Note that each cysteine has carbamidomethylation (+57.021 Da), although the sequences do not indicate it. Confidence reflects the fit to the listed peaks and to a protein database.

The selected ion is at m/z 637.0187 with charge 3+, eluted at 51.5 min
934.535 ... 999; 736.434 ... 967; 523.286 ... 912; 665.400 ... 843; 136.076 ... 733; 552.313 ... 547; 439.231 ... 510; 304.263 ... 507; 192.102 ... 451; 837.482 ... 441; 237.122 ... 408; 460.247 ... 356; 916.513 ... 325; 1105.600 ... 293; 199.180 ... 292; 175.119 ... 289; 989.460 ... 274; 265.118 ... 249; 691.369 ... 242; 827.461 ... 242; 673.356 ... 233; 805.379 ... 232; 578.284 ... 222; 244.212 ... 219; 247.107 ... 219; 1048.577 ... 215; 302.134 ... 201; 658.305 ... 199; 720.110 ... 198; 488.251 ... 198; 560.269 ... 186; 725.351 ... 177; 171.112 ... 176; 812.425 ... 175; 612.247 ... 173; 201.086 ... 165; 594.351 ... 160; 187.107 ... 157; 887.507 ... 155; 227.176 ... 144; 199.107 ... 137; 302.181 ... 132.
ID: YTEALLIGNPTALLYTR - 99%
Modifications: none
Elemental formula: C88H141N21O26
Calculated mass: 1908.0357 Da
Explained intensity: 62%
Species: Toxoplasma gondii
Measured neutral mass: 1908.034 Da
Order taken from the database: Y1-T2, E3-L5, Y15-T16
Marked peaks: 175.119 y1, 439.231 y3, 552.313 y4, 665.400 y5, 736.434 y6, 837.482 y7, 934.535 y8, 1048.577 y9, 1105.600 y10, 265.118 b2, 578.284 b5, 691.369 b6, 247.107 b2-H2O, 560.269 b5-H2O, 673.356 b6-H2O, 237.122 a2, 171.112 internal IG, 199.107 internal PT, 199.180 internal LL-CO, 201.086 internal EA, 227.176 internal LL, 302.134 internal TEA, 136.076 imm. Y

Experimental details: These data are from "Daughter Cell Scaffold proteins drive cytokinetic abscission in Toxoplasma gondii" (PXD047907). The origin of the sample is Toxoplasma gondii GT1. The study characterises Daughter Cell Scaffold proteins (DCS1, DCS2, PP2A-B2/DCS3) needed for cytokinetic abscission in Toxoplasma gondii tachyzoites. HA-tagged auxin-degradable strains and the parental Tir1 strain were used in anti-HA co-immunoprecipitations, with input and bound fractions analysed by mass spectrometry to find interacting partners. Conditions of this sample: material: tachyzoites. The peptides result from digestion with trypsin. Tandem mass spectra were obtained on Q Exactive.